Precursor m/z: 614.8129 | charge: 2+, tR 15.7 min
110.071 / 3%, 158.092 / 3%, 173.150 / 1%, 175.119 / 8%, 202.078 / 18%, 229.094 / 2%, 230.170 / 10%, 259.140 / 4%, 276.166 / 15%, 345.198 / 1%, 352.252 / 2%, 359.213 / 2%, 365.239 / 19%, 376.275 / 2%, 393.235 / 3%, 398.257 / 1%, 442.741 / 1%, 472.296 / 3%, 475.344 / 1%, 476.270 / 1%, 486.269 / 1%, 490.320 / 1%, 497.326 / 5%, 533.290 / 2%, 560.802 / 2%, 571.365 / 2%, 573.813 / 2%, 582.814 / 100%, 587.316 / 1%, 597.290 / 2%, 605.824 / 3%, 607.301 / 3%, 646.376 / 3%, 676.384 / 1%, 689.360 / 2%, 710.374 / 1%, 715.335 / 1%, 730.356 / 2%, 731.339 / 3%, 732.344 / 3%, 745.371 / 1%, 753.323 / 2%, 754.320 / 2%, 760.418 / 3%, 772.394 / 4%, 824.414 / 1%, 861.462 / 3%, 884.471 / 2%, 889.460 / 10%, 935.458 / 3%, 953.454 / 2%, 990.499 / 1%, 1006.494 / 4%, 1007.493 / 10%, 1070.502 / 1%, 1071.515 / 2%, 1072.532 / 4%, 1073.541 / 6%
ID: (+229.16)-YM(+15.99)GINETR
Match probability: 0.99
Modified residues: a TMT 6/10/11-plex tag on the N-terminus and oxidation on M2 | Neutral mass: 1227.611 Da | Termini: one end was not made by the enzyme
Peak assignments: 158.09 y1-NH3, 175.12 y1, 230.17 cleaved tag, 259.14 y2-NH3, 276.17 y2, 365.24 a1, 393.24 b1, 476.27 b2-CH4SO, 533.29 b3-CH4SO, 582.81 prec-CH4SO++, 597.29 b3, 646.38 b4-CH4SO, 689.36 y6, 710.37 b4, 760.42 b5-CH4SO, 772.39 y7-CH4SO, 824.41 b5, 889.46 b6-CH4SO, 935.46 b6-H2O, 953.45 b6

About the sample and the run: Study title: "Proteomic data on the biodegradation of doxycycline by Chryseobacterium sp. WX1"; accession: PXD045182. Sample from Chryseobacterium sp. P567. The sample: strain: WX1; material: cells; time: 24 h; medium: doxycycline degradation medium. Digestion was done with trypsin. Precursors were fragmented using HCD; instrument: Orbitrap Exploris 480.